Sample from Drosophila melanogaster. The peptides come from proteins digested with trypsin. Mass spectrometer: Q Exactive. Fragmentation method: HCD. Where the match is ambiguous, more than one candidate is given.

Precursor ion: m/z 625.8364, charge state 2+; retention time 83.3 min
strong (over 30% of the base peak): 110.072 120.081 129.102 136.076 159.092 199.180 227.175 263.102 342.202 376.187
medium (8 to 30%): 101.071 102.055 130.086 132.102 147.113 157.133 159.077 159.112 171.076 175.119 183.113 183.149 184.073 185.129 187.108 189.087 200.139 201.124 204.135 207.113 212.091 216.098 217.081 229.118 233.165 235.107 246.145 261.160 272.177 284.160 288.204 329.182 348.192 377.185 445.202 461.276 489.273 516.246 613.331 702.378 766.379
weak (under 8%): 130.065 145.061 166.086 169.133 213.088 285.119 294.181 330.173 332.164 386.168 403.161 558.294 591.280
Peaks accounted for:
132.102 → y1 +L
246.145 → y2 +N
227.175 → b2 +LI
342.202 → b3 +D
489.273 → b4 +F
229.118 → y2-NH3
329.182 → y3-H2O
199.180 → a2
461.276 → a4
216.098 → internal SAG
348.192 → internal FLS
376.187 → internal IDF
120.081 → F immonium
Proposed peptides:
- LIDFLSAGSTNL: moderate, 70%
- anything else: very low, 30%